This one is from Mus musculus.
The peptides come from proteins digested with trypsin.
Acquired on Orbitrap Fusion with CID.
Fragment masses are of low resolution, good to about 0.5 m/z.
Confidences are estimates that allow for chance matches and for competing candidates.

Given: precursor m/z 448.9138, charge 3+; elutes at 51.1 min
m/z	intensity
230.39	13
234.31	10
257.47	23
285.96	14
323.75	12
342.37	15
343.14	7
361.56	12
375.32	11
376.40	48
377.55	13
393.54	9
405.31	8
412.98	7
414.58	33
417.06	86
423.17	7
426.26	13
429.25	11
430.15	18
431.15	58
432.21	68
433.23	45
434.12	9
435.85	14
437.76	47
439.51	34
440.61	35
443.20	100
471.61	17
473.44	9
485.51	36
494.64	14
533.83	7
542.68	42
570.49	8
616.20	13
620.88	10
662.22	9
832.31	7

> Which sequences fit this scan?
NFDREIGHK[TMT6plex], 98%

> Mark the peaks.
y2^2+ 257.47; y3^2+ 285.96; y4^2+ 342.37; y1 376.40; y1 iso1 377.55; b7^2+ 417.06; precursor-H2O^3+ 443.20; b8^2+ 485.51; y7^2+ 542.68; y3 570.49; y8^2+ 616.20; b5 662.22; b7 832.31

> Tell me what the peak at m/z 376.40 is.
At m/z 376.40: y1, corresponding to the last residue (K), charge 1+.

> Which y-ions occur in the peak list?
y1, y2, y3, y4, y7 and y8.

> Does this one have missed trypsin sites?
Number missed: 1, directly after R4.

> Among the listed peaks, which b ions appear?
b5, b7 and b8.